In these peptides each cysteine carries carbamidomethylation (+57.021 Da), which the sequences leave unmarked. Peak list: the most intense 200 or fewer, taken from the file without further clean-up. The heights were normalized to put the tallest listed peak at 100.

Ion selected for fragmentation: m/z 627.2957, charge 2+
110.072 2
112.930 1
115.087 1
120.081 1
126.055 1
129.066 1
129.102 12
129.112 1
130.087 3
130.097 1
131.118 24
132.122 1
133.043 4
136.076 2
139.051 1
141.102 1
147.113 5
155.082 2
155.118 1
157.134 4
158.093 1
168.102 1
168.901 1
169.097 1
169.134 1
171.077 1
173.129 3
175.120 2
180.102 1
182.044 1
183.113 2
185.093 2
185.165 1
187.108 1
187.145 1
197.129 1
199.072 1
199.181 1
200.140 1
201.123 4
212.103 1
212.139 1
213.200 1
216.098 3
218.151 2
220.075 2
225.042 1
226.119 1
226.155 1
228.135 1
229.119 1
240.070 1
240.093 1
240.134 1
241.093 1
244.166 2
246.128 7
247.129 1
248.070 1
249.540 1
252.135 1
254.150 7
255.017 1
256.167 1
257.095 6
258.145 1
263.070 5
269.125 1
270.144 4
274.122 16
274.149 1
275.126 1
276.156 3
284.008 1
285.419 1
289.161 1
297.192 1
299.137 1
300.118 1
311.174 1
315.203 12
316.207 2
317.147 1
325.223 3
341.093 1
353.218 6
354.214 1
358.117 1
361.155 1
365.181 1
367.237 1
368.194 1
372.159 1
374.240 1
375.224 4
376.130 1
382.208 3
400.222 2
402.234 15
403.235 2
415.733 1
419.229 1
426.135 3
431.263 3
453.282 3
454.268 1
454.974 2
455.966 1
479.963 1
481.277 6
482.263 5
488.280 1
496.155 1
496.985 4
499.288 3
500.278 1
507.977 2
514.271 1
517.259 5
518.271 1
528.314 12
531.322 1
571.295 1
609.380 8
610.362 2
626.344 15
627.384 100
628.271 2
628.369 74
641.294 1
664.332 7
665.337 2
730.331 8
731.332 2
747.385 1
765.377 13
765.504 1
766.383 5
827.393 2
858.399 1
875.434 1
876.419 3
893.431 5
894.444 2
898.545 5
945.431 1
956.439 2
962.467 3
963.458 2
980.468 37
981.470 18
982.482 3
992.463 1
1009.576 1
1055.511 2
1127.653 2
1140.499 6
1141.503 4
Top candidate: LCSQTFDSPAK
How sure: confident, 99%
Share of listed intensity explained: 32%; Source protein: Zinc finger protein 521 (ZNF521, Q96K83); Observed mass: 1252.577 Da
Assigned peaks: y1 +K (147.113); y2 +A (218.151); y3 +P (315.203); y4 +S (402.234); y5 +D (517.259); y6 +F (664.332); y7 +T (765.377); y8 +Q (893.431); y9 +S (980.468); y10 +C (1140.499); b2 +LC (274.122); b3 +S (361.155); y1-H2O (129.102); y1-NH3 (130.087); y2-H2O (200.140); y2-NH3 (201.123); y3-H2O (297.192); y9-H2O (962.467); a2 (246.128); int SQT-H2O (299.137); int DSP (300.118); int SQT (317.147); int CSQ-H2O (358.117); int CSQ (376.130); immonium F (120.081); immonium C(cam) (133.043); a2+i (247.129); b2+i (275.126); y3+i (316.207); y4+i (403.235); y6+i (665.337); y7+i (766.383); y9+i (981.470); y9+2i (982.482); y10+i (1141.503)

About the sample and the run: The specimen is from Homo sapiens. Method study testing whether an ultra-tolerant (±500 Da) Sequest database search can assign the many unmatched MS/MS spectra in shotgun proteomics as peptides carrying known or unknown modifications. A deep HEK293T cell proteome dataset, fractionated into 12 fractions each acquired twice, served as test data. Sample conditions: strain: HEK293T; material: cells; method: Q Exactive, data-dependent MS/MS. Digested with trypsin. Fragmentation was done with HCD.